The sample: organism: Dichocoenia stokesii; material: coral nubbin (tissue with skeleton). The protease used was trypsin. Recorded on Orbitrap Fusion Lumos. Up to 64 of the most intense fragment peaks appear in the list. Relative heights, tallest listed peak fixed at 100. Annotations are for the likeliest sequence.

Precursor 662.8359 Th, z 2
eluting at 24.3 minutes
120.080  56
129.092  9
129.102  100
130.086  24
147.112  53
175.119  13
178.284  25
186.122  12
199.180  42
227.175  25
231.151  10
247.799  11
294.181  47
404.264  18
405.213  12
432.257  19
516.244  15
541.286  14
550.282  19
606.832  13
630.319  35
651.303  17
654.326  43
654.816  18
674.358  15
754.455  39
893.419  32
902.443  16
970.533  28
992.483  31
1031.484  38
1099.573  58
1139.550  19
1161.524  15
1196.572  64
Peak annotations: y1 +K 147.112, y2 +F 294.181, y5 +NNE 651.303, y7 +NQ 893.419, y8 +V 992.483, y9 +F 1139.550, y10 +G 1196.572, b2 +KG 186.122, b4 +FV 432.257, b6 +NQ 674.358, b8 +NN 902.443, b9 +E 1031.484, b9^2+ 516.244, y1-H2O 129.102, y1-NH3 130.086, y3-H2O 405.213, b10-NH3 1161.524, a4 404.264, precursor-NH3^2+ 654.326, imm(F) 120.080
Call: KGFVNQNNEFK
ID confidence: high, 99%
Modified residues: none
Calculated monoisotopic mass: 1323.6571 Da
Precursor error: +0.1 ppm
Matched intensity: 64%
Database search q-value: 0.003